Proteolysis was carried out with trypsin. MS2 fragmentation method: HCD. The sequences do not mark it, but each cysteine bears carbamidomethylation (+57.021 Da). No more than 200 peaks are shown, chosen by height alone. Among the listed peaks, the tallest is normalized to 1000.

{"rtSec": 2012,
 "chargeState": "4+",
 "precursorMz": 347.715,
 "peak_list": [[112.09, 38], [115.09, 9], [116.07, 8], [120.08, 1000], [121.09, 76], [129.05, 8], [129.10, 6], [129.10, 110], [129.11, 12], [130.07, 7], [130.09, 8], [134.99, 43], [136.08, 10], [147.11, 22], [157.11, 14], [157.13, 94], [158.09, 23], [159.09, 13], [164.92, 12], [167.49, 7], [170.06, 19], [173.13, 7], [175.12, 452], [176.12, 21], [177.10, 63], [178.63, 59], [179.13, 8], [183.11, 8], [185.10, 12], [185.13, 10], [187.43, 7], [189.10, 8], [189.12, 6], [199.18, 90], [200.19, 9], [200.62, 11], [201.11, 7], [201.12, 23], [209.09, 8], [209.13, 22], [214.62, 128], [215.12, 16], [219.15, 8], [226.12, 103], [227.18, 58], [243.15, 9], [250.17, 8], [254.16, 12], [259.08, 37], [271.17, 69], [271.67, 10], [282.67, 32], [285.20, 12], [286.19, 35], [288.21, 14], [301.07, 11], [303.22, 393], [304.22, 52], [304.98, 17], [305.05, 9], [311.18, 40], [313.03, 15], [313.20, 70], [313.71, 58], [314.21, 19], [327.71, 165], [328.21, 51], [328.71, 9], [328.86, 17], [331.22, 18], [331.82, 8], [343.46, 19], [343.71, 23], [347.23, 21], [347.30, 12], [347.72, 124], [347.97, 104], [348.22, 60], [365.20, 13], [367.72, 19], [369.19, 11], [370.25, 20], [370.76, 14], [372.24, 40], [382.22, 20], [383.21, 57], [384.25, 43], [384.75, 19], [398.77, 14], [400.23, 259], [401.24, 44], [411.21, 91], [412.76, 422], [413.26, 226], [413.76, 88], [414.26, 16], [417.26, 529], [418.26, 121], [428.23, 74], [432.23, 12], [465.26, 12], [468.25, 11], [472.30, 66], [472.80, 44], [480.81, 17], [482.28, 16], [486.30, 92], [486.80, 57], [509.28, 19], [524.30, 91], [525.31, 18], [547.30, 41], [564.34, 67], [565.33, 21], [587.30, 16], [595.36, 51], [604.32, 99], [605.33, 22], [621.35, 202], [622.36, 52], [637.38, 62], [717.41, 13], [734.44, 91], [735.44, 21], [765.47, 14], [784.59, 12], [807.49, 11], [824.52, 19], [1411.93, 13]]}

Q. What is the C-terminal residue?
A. R, arginine.

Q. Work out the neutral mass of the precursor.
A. 1386.831 Da, found by subtracting 1.00728 from the m/z and multiplying the difference by 4.

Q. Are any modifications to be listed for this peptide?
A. The answer is no.

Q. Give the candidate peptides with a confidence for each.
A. RRDLLLGFNKR (high)

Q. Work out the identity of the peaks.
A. 120.08 [imm F], 417.26 [y3], 175.12 [y1], 412.76 [b7^2+], 303.22 [y2], 400.23 [y3-NH3], 413.26 [b7^2+ iso1], 621.35 [y5], 327.71 [b5^2+], 214.62 [b3^2+], 347.72 [p^4+], 418.26 [y3 iso1], 347.97 [p^4+ iso1], 604.32 [y5-NH3], 486.30 [b8^2+], 734.44 [y6], 411.21 [b3-NH3], 524.30 [b4-NH3], 199.18 [int(LL-CO)], 413.76 [b7^2+ iso2], 121.09 [imm F iso1], 271.17 [b4^2+], 472.30 [y8-NH3^2+], 637.38 [b5-NH3], 348.22 [p^4+ iso2], 227.18 [int(LL)], 486.80 [b8^2+ iso1], 304.22 [y2 iso1], 622.36 [y5 iso1], 328.21 [b5^2+ iso1], 401.24 [y3-NH3 iso1], 472.80 [y8-NH3^2+ iso1], 384.25 [b6^2+], 547.30 [y4-NH3], 311.18 [y5^2+], 112.09 [imm R-NH3], 286.19 [y2-NH3], 282.67 [y4^2+], 158.09 [y1-NH3], 343.71 [p-NH3^4+ iso1], 209.13 [y3^2+], 605.33 [y5-NH3 iso1], 176.12 [y1 iso1], 735.44 [y6 iso1], 367.72 [y6^2+], 343.46 [p-NH3^4+], 824.52 [b7], 384.75 [b6^2+ iso1], 525.31 [b4-NH3 iso1], 480.81 [y8^2+], 215.12 [b3^2+ iso1], 414.26 [b7^2+ iso3], 157.11 [b2^2+], 717.41 [y6-NH3], 285.20 [y2-H2O], 432.23 [int(LGFN)], 200.62 [y3-NH3^2+], 807.49 [b7-NH3], 271.67 [b4^2+ iso1], 243.15 [int(NK)], 200.19 [int(LL-CO) iso1], 328.71 [b5^2+ iso2]

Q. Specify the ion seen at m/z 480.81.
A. The peak at m/z 480.81 is y8^2+: the last 8 residues (LLLGFNKR), charge 2+.

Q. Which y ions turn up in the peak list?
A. y1, y2, y3, y4, y5, y6 and y8.